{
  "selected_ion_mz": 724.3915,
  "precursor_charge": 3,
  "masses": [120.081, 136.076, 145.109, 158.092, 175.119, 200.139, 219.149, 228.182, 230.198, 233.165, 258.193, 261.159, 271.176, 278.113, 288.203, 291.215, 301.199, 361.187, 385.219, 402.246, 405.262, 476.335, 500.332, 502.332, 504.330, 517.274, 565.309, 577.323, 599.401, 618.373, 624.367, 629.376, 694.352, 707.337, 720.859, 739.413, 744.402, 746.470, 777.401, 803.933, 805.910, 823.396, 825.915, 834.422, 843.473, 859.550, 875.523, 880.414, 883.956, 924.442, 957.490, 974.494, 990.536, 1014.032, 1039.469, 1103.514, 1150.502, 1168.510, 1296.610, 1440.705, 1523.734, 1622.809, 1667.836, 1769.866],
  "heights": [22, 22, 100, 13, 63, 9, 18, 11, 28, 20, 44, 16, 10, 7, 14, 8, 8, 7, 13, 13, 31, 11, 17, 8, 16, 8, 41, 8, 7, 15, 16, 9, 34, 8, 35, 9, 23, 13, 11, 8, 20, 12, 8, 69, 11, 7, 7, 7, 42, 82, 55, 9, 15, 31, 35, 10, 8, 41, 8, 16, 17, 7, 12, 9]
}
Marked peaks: 175.119 y1 | 288.203 y2 | 402.246 y3 | 565.309 y4 | 694.352 y5 | 823.396 y6 | 924.442 y7 | 1039.469 y8 | 1168.510 y9 | 1440.705 y10 | 720.859 y10^2+ | 777.401 y11^2+ | 805.910 y12^2+ | 1667.836 y13 | 834.422 y13^2+ | 883.956 y14^2+ | 957.490 y15^2+ | 258.193 b1 | 405.262 b2 | 504.330 b3 | 618.373 b5 | 502.332 b7^2+ | 624.367 b9^2+ | 739.413 b11^2+ | 803.933 b12^2+ | 158.092 y1-NH3 | 271.176 y2-NH3 | 385.219 y3-NH3 | 1150.502 y9-H2O | 825.915 y13-NH3^2+ | 230.198 a1 | 476.335 a3 | 278.113 internal YN | 361.187 internal FVGG | 500.332 internal GGIK[iTRAQ4plex] | 517.274 internal K[iTRAQ4plex]ED | 120.081 imm. F | 136.076 imm. Y | 145.109 cleaved tag
Best hit: [iTRAQ4plex]-IFVGGIK[iTRAQ4plex]EDTEEYNLR (0.99)
Modifications: an iTRAQ 4-plex tag on the N-terminus and an iTRAQ 4-plex tag on K7 | Formula: C92[13C]6H155N23[15N]2O30 | Precursor error: +0.6 ppm | Bond coverage: 15 of 15 | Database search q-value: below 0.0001 | Precursor neutral mass: 2170.153 Da

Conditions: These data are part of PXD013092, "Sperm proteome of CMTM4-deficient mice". The sample derives from Mus musculus. Recorded for this sample: material: sperm; itraq mix: Cmtm4 knockout and wild type. The peptides come from proteins digested with trypsin. The spectra were recorded on Q Exactive.